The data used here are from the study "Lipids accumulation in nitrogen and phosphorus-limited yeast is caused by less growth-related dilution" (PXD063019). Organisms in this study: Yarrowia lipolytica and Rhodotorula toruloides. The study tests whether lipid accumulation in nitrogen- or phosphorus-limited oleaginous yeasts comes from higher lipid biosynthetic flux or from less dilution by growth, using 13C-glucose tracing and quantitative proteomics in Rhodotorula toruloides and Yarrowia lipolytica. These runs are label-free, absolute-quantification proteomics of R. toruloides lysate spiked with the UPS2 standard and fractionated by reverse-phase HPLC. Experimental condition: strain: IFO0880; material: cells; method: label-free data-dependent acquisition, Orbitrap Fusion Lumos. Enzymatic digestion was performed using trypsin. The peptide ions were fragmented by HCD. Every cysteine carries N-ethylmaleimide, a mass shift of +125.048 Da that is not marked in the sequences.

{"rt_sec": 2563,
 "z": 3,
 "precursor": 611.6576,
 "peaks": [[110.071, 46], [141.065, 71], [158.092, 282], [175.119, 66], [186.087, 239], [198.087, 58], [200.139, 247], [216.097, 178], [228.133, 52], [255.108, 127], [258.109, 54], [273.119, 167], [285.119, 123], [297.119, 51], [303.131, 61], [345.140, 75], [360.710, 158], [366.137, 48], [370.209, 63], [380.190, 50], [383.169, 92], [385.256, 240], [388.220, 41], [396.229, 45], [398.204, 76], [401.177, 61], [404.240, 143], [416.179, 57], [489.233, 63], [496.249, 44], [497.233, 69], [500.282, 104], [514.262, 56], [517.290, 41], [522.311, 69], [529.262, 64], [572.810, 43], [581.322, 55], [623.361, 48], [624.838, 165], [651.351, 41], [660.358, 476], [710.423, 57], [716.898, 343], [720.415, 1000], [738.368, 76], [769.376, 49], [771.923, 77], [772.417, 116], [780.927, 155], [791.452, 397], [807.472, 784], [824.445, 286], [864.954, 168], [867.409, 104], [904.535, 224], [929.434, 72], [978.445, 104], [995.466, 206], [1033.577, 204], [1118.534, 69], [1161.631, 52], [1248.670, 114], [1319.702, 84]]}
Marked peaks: 720.415 -> y6, 660.358 -> y12 2+, 791.452 -> y7, 716.898 -> y13 2+, 824.445 -> y15 2+, 158.092 -> a2, 385.256 -> y3, 186.087 -> b2, 904.535 -> y8, 1033.577 -> y9, 273.119 -> b3, 624.838 -> y11 2+, 360.710 -> y6 2+, 780.927 -> y14 2+, 255.108 -> b3-H2O, 772.417 -> y14-NH3 2+, 1248.670 -> y11, 383.169 -> b4-H2O, 1319.702 -> y12, 771.923 -> y14-H2O 2+, 345.140 -> int SQE, 929.434 -> b9, 522.311 -> y4, 497.233 -> b5-NH3, 175.119 -> y1, 401.177 -> b4, 416.179 -> int ASQE, 514.262 -> b5, 581.322 -> y10 2+, 258.109 -> int QE, 1161.631 -> y10, 623.361 -> y5, 110.071 -> imm(H), 396.229 -> y7 2+, 496.249 -> b5-H2O, 572.810 -> y10-NH3 2+, 651.351 -> y12-H2O 2+, 517.290 -> y9 2+
ID: NASQIASQELAPTHPIR
Estimated probability: 99%
PTMs: none | Molecular formula: C78H129N25O26 | Error: -1.7 ppm | Neutral mass: 1831.951 Da | Order not shown by the fragments: N1-A2, P15-I16
Probable co-eluting peptide: ASGSIPPLPAGQK, charge 2, m/z 611.84; its peaks: 216.097 -> b3, 303.131 -> b4, 500.282 -> y5, 710.423 -> y7, 807.472 -> y8